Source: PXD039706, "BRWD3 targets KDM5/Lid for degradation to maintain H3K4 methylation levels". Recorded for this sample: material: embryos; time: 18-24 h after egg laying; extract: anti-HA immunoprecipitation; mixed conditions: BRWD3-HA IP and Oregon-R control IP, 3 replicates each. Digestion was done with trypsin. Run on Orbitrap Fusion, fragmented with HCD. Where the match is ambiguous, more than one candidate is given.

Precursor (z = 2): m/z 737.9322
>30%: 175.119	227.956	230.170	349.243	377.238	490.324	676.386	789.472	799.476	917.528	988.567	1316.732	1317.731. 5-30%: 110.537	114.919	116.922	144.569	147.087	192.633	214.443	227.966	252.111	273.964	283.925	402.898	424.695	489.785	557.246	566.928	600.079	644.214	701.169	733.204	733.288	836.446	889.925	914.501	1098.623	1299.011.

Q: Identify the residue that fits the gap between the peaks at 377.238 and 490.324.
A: The residue matching the gap of 113.086 is leucine or isoleucine (L/I), residue mass 113.084.

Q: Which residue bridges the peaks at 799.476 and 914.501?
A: They sit 115.025 apart, and that matches aspartate (D) (residue mass 115.027).

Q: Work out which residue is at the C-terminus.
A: R, that is, arginine.

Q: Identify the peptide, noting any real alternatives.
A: [+229.1629]-FIADLQALAQR
How sure: 0.99

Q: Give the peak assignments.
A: {"y(1)": 175.119, "tag ion": 230.170, "a(1)": 349.243, "b(1)": 377.238, "b(2)": 490.324, "b(4)": 676.386, "b(5)": 789.472, "y(7)": 799.476, "y(8)": 914.501, "b(6)": 917.528, "b(7)": 988.567, "y(10)": 1098.623}

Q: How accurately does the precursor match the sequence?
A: Theoretical m/z 737.9326; mass error -0.5 ppm.